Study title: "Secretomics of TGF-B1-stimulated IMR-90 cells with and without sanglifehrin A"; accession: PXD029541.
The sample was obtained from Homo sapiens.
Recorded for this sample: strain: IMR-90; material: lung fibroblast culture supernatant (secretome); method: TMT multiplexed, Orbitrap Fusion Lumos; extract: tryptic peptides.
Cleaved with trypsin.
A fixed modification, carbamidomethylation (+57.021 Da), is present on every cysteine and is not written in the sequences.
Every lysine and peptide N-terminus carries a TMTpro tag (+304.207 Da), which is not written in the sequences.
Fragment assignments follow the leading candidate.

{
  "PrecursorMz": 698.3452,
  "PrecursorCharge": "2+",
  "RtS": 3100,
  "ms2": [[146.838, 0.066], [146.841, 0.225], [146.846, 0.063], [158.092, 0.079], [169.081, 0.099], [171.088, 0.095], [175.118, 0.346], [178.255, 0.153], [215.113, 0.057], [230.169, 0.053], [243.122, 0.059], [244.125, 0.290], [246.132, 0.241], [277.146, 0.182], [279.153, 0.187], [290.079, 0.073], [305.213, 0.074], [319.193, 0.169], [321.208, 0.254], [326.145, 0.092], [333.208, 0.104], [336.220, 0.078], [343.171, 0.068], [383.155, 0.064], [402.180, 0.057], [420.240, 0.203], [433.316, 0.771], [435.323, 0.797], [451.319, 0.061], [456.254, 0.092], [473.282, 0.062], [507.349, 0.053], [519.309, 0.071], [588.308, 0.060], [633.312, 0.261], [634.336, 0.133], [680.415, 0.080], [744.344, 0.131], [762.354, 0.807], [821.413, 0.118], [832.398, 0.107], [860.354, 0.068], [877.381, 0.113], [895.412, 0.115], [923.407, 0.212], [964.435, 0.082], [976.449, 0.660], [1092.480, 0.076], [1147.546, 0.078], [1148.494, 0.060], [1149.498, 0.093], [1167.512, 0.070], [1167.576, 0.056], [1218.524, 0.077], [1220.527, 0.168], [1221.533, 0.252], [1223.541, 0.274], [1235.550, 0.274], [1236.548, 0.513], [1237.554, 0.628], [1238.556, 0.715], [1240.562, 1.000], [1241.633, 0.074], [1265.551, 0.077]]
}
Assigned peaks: y1-NH3 158.092, y1 175.118, y2-NH3 215.113, whole tag 305.213, y3-NH3 343.171, internal-CLQ 402.180, b1 420.240, y4-NH3 456.254, y4 473.282, b2 519.309, y5 633.312, b3 634.336, y6-H2O 744.344, y6 762.354, y7-NH3 860.354, y7 877.381, a5 895.412, b5 923.407, y8 976.449
Suggested sequence: DVDECLQGR
Match probability: 99%
Modifications: only the fixed ones
Monoisotopic mass: 1394.6785 Da
Explained intensity: 28%
Cleavages seen: 6 of 8
Source protein: Growth arrest-specific protein 6 (GAS6, Q14393)
Position in protein: 238-246
Residues whose order the peaks leave open: L6-G8